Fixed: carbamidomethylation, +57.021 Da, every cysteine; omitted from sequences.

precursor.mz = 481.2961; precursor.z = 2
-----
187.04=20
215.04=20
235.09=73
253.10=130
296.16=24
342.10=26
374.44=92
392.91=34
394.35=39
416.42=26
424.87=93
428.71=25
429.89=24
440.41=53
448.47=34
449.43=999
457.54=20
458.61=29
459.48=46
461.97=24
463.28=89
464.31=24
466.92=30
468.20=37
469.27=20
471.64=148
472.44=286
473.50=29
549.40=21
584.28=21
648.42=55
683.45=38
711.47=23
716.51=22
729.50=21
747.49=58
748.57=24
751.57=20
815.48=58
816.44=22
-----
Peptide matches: {"LTVVRM(+15.99)VK": "almost certain"}
Monoisotopic mass: 960.5790 Da
Precursor mass error: -1.4 ppm
Intensity explained: 28%
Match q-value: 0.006
Protein: Uncharacterized protein YqeY (yqeY, P54464)
Residues: 23-30
Precursor neutral mass: 960.578 Da
Stretches of unproven order: R5-M6
Explained peaks:
| m/z | ion |
|---|---|
| 472.44 | precursor-H2O²⁺ |
| 424.87 | y7²⁺ |
| 374.44 | y6²⁺ |
| 815.48 | b7 |
| 747.49 | y6 |
| 648.42 | y5 |
| 296.16 | b3-H2O |
| 748.57 | y6 iso1 |
| 816.44 | b7 iso1 |
| 716.51 | b6 |
| 549.40 | y4 |
| 729.50 | y6-H2O |
| 215.04 | b2 |
| 187.04 | a2 |

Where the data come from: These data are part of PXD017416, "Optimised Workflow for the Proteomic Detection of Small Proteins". Taxon: Bacillus subtilis subsp. subtilis str. 168. Experimental condition: strain: 168 trp+; material: cells (intracellular proteins); extract: Lys-C digest; method: LTQ Orbitrap Elite, CID. Method used for fragmentation: CID. MS2 resolution: low (0.5 m/z tolerance).